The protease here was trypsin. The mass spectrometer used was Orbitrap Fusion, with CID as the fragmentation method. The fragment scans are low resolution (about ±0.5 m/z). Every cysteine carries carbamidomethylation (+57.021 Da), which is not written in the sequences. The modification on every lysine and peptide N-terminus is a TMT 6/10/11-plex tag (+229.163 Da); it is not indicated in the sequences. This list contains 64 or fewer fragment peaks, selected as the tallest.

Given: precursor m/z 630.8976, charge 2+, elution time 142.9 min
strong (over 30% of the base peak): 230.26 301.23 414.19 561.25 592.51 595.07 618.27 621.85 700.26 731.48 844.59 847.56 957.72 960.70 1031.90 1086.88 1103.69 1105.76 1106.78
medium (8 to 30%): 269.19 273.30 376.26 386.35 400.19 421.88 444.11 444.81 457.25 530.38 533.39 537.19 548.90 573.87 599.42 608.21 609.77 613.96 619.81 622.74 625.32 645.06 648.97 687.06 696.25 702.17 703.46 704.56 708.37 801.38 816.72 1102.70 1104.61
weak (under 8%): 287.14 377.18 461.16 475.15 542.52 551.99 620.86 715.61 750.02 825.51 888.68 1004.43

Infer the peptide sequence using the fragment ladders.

The 2+ precursor ion, m/z 630.8976, has neutral mass 1259.781 Da.

y series, C-terminal end first, starting from the mass of water plus a proton (19.018):
y? 530.38: +511.36 = a gap, left open
y? 700.26: +169.88 = a gap that may be A + V, or G + L/I (this step gives no order)
y? 847.56: +147.30 = F
y? 960.70: +113.14 = L/I
Subtract the last y ion from the whole peptide (MH+): 300.09 = A with the terminal +229.16

b series, reading in from the N-terminus, initial value a proton (1.007):
b1 301.23: +300.22 = A with the terminal +229.16
b2 414.19: +112.96 = L/I
b3 561.25: +147.06 = F
b4 618.27: +57.02 = G
b5 731.48: +113.21 = L/I
b6 844.59: +113.11 = L/I
b7 957.72: +113.13 = L/I
b8 1086.88: +129.16 = E
The whole peptide (MH+ - H2O) lies 155.90 above the last b ion, matching R

ALFGLLLER, calculated mass 1259.780 Da, is the peptide that was matched. The ladders do not distinguish L from I.

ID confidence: 0.99
Identified fragments: 273.30 = a1, 287.14 = y2-17, 301.23 = b1, 386.35 = a2, 400.19 = y3-17, 414.19 = b2, 530.38 = y4, 533.39 = a3, 561.25 = b3, 618.27 = b4, 621.85 = p-18(2+), 700.26 = y6, 731.48 = b5, 844.59 = b6, 847.56 = y7, 957.72 = b7, 960.70 = y8, 1086.88 = b8